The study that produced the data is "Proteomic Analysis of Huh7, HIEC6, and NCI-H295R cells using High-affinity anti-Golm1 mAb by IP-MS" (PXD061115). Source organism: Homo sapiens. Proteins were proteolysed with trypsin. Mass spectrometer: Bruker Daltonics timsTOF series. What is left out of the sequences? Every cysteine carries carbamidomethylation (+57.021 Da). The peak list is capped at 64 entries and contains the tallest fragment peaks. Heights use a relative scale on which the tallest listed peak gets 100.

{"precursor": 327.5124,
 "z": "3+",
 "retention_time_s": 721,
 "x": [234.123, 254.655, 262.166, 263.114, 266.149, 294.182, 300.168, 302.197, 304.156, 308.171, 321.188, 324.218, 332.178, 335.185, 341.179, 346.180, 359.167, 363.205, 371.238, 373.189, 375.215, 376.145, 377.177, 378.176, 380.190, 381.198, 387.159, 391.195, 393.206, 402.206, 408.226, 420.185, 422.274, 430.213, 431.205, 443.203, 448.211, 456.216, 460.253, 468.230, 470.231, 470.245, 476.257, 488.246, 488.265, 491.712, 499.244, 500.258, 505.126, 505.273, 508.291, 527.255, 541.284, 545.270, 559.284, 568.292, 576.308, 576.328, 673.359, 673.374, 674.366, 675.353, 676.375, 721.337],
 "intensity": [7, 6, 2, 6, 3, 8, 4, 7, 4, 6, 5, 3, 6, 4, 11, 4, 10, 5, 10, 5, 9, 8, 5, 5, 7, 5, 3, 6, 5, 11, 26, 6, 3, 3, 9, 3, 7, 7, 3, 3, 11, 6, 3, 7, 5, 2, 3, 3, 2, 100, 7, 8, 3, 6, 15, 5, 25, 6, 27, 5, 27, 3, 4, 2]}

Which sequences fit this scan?
IGHPAPNFK - 99%

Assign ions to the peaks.
int PAP (266.149), y2 (294.182), b3 (308.171), int PAPN (380.190), y3-NH3 (391.195), y3 (408.226), b5 (476.257), y4-NH3 (488.246), y4 (505.273), y5-NH3 (559.284), y5 (576.308), y6 (673.374)

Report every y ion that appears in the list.
y2, y3, y4, y5 and y6.